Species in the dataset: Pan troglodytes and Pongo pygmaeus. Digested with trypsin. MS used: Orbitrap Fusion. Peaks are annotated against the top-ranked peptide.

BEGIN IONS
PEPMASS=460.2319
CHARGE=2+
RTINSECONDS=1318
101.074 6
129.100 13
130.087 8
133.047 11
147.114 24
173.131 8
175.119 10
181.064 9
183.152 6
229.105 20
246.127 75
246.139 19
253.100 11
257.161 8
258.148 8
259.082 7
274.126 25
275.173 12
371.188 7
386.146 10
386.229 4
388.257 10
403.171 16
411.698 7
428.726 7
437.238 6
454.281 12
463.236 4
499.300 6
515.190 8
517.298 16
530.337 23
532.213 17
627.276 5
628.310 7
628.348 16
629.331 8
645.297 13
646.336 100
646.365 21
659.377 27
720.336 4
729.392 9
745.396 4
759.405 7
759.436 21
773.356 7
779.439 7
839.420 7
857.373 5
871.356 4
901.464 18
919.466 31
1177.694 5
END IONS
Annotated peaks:
130.087,y(1)-NH3
147.114,y(1)
246.127,a(2)
257.161,y(2)-H2O
258.148,y(2)-NH3
274.126,b(2)
275.173,y(2)
388.257,y(3)
403.171,b(3)
499.300,y(4)-H2O
517.298,y(4)
532.213,b(4)
627.276,b(5)-H2O
628.348,y(5)-H2O
629.331,y(5)-NH3
645.297,b(5)
646.336,y(5)
759.436,y(6)
773.356,b(6)
919.466,parent
Best match: C[Carbamidomethyl]LEELQK
Confidence in the match: confident
Chemical formula: C38H66N10O14S | Monoisotopic mass: 918.4481 Da | Mass error: +1.3 ppm | Intensity explained: 56% | Cleavages seen: 6 of 6 | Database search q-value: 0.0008 | Taxon: Pan troglodytes | Measured neutral mass: 918.449 Da | Stretches of unproven order: none